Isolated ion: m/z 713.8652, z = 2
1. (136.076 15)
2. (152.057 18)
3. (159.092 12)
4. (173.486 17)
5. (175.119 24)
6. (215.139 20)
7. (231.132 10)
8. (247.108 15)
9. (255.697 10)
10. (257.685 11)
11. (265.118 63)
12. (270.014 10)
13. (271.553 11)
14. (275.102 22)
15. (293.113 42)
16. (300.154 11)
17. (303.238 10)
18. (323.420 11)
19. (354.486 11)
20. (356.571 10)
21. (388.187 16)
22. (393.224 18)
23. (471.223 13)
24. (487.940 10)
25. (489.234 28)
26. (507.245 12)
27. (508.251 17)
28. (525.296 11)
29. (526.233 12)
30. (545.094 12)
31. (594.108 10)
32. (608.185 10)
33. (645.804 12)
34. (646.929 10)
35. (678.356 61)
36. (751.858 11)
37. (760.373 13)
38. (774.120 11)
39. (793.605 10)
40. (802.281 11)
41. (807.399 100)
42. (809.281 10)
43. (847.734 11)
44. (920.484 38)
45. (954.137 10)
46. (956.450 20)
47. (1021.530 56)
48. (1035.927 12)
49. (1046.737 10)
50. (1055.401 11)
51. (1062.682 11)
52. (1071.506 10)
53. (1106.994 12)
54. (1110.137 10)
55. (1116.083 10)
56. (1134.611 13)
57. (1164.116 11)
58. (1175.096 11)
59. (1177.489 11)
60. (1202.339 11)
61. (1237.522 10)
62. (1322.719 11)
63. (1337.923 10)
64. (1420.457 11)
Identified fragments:
175.12: y1
393.22: y3
508.25: y4
678.36: y6
807.40: y7
920.48: y8
1021.53: y9
1134.61: y10
293.11: b2
507.25: b4
275.10: b2-18
388.19: b3-18
489.23: b4-18
265.12: a2
215.14: int(LT)
300.15: int(IEG)
136.08: imm Y
Sequence: EYLTIEGLDAFR
P(correct): 0.99
PTMs: none; Elemental formula: C65H99N15O21; Precursor mass error: +1.3 ppm; Source protein: Aspartate aminotransferase (CHLRE_02g097900v5, A8I263); Location: 92-103

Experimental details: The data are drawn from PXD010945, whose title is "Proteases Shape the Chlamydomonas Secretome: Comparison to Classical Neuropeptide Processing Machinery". The sample comes from Chlamydomonas reinhardtii. Recorded for this sample: material: soluble secretome of mating gametes; extract: SDS-PAGE gel slice, tryptic digest. Proteolytic enzyme: trypsin. Mass spectrometer used: Orbitrap Fusion.